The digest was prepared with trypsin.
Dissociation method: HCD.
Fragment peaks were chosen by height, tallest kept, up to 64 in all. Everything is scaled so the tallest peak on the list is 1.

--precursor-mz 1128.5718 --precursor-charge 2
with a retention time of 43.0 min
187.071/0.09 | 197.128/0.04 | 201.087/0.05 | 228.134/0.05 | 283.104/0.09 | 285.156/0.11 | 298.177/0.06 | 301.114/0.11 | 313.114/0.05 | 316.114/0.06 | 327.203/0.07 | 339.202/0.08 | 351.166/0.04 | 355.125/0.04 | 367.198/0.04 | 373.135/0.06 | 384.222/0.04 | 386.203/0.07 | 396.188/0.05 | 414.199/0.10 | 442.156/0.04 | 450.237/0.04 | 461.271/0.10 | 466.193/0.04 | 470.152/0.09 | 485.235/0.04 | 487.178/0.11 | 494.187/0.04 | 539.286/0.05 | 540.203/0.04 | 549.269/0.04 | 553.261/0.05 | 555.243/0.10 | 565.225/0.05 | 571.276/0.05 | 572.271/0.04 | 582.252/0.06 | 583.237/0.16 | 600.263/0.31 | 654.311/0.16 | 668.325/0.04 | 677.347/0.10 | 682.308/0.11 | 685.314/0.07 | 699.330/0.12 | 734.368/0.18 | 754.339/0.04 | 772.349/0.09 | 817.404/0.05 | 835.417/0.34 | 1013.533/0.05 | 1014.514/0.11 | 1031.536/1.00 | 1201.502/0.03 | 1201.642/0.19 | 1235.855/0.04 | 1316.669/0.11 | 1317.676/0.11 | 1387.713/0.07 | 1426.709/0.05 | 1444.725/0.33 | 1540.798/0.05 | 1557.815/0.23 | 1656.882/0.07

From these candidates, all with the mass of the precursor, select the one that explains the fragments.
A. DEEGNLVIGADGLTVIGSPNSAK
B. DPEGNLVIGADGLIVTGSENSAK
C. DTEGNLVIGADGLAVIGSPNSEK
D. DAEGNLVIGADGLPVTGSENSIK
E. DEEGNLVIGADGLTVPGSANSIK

DAEGNLVIGADGLPVTGSENSIK, candidate D. Compare the matched b and y ions: 0 for A, 0 for B, 0 for C, 17 for D and 1 for E.

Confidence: 99%
Interpreted peaks: b2 = 187.07, int(PV) = 197.13, int(AE) = 201.09, int(NL) = 228.13, int(EGN-H2O) = 283.10, int(GNL) = 285.16, int(PVT) = 298.18, int(EGN) = 301.11, b3 = 316.11, int(NLV) = 327.20, b4-H2O = 355.13, b4 = 373.14, int(GNLV) = 384.22, int(EGNL) = 414.20, y4 = 461.27, b5-NH3 = 470.15, b5 = 487.18, int(PVTGSE) = 571.28, a6 = 572.27, b6-H2O = 582.25, b6-NH3 = 583.24, b6 = 600.26, y6 = 677.35, b7-NH3 = 682.31, b7 = 699.33, y7 = 734.37, y8-H2O = 817.40, y8 = 835.42, y10-H2O = 1013.53, y10-NH3 = 1014.51, y10 = 1031.54, y12 = 1201.64, y13 = 1316.67, y13+i = 1317.68, y14 = 1387.71, y15-H2O = 1426.71, y15 = 1444.73, y16-NH3 = 1540.80, y16 = 1557.82, y17 = 1656.88